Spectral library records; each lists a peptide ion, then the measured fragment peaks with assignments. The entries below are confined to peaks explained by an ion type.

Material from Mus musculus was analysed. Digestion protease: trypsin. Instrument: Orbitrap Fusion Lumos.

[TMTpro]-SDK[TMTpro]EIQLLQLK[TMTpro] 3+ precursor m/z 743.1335
305.214	33	tag ion
392.246	34	b1
451.319	100	y1
507.273	21	b2
564.404	54	y2
675.435	18	y3-NH3
692.462	38	y3
805.545	33	y4
1068.618	35	b4
1181.700	40	b5
1309.760	93	b6
1422.843	59	b7
1535.928	35	b8
1663.988	20	b9
Confidence: 0.99